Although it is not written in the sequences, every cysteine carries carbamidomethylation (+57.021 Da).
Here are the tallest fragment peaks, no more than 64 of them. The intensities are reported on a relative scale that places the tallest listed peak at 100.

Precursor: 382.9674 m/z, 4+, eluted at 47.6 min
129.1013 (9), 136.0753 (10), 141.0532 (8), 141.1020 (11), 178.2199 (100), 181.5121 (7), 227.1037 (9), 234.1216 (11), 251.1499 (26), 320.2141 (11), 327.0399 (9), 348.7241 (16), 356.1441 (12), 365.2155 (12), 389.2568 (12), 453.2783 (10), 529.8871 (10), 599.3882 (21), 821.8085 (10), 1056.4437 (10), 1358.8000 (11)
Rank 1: LHPEELGGPPLK(gg)K
Estimated confidence: 0.85
Mods: a diglycine remnant of ubiquitin on K12
Precursor mass error: -0.3 ppm
Protein: NGFI-A-binding protein 2 (NAB2, Q15742)
Location: 365-377
Organism: Homo sapiens
Neutral mass: 1527.840 Da
Fragment ions: y1-H2O (129.1013) | b2 (251.1499) | a3 (320.2141) | y5++ (348.7241) | int. PEE (356.1441) | int. GPPL (365.2155) | y2 (389.2568) | y4 (599.3882)

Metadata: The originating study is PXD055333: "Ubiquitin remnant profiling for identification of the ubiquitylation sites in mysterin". Organism: Homo sapiens. Sample details: strain: HEK293T; material: cells; genotype: mysterin RING finger mutant (H4014N) overexpression; extract: K-ε-GG ubiquitin remnant peptide enrichment. For digestion, trypsin was used. Acquisition details: instrument Orbitrap Fusion Lumos, fragmentation HCD.